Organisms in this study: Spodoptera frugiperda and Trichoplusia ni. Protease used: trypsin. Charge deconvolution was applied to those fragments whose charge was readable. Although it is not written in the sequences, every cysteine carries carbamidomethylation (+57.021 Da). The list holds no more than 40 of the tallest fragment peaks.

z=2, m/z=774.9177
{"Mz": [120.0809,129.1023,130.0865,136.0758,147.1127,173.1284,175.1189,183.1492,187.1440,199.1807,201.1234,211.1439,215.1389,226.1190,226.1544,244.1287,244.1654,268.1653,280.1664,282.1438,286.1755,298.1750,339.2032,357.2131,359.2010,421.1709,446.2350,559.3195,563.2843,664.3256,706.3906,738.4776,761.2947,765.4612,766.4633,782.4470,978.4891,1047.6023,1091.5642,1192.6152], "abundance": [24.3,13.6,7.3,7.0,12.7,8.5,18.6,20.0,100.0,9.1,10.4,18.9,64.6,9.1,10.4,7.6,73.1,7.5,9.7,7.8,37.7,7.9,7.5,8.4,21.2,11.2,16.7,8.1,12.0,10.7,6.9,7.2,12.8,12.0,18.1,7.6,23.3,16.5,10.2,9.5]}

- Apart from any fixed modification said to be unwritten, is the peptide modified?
  Modifications to report: none.

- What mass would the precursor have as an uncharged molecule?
  Neutral mass: 1547.821 Da; formula: (m/z − 1.00728) × 2.

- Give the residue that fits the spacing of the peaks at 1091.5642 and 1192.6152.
  The spacing of 101.0510 matches threonine (T), whose residue mass is 101.0477.

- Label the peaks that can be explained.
  a2	187.1440
y2	244.1654
b2	215.1389
b3	286.1755
imm(F)	120.0809
y9	978.4891
y8^2	446.2350
y1-H2O	129.1023
y1	147.1127
y5	563.2843
internal TGFD	421.1709
y6	664.3256
y2-H2O	226.1544
internal LS	201.1234
y10	1091.5642
y11	1192.6152
internal AAT-H2O	226.1190
internal LS-CO	173.1284
b4	357.2131
internal AAT	244.1287
b4-H2O	339.2032
b3-H2O	268.1653
y1-NH3	130.0865

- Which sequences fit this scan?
  TLAATLSNLTGFDPK, probability 99%

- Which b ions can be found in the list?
  b2, b3 and b4.

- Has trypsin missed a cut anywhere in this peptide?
  Missed cleavages: none.

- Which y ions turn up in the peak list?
  y1, y2, y5, y6, y8, y9, y10 and y11.